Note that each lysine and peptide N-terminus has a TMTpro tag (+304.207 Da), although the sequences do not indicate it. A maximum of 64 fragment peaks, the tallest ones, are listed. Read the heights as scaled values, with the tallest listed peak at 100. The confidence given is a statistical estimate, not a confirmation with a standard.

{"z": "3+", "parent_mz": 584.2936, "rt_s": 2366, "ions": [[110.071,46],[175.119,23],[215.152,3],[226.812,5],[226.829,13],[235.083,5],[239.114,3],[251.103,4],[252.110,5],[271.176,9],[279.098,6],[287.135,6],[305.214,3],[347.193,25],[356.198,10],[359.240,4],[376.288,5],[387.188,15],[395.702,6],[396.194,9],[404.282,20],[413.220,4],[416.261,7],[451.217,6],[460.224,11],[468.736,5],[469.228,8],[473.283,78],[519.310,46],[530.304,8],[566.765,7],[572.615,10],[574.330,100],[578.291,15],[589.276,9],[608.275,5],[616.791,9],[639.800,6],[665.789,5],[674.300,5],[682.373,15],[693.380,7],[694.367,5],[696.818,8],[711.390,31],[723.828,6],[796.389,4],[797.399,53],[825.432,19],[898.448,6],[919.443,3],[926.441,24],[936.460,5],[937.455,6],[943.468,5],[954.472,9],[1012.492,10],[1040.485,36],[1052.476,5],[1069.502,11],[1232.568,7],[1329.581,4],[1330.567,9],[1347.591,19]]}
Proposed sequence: VDYDENHTGGAIR 99%
Modified residues: only the fixed ones
Elemental formula: C68[13C]7H116N20[15N]2O26
Theoretical neutral mass: 1749.8607 Da
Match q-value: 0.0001
Protein: Outer membrane protein assembly factor BamA (Bd1493, Q6MMX9)
Position in protein: 524-536
Observed mass: 1749.859 Da
Residues the ladder does not order: A11-I12
Explained peaks:
* 110.071 = immonium H
* 175.119 = y1
* 239.114 = int. HT
* 251.103 = int. DY-CO
* 252.110 = int. NH
* 271.176 = y2-NH3
* 279.098 = int. DY
* 287.135 = int. TGGA
* 305.214 = intact tag
* 347.193 = y7-H2O²⁺
* 356.198 = y7²⁺
* 359.240 = y3
* 376.288 = a1
* 404.282 = b1
* 413.220 = y8²⁺
* 416.261 = y4
* 468.736 = y9-H2O²⁺
* 469.228 = y9-NH3²⁺
* 473.283 = y5
* 519.310 = b2
* 574.330 = y6
* 578.291 = precursor-H2O³⁺
* 589.276 = b7²⁺
* 608.275 = y11-NH3²⁺
* 616.791 = y11²⁺
* 639.800 = b8²⁺
* 665.789 = y12-NH3²⁺
* 674.300 = y12²⁺
* 682.373 = b3
* 693.380 = y7-H2O
* 694.367 = y7-NH3
* 696.818 = b10²⁺
* 711.390 = y7
* 723.828 = b11-NH3²⁺
* 797.399 = b4
* 825.432 = y8
* 898.448 = a5
* 926.441 = b5
* 936.460 = y9-H2O
* 937.455 = y9-NH3
* 954.472 = y9
* 1012.492 = a6
* 1040.485 = b6
* 1052.476 = y10-NH3
* 1069.502 = y10
* 1232.568 = y11
* 1329.581 = y12-H2O
* 1330.567 = y12-NH3
* 1347.591 = y12

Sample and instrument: Material from Bdellovibrio bacteriovorus HD100 was analysed. Experimental condition: strain: HD100 and K-12 MG1655; material: cell pellet; genotype: wild type; medium: Ca/HEPES buffer. The protease here was trypsin. Note that the instrument was Orbitrap Fusion Lumos.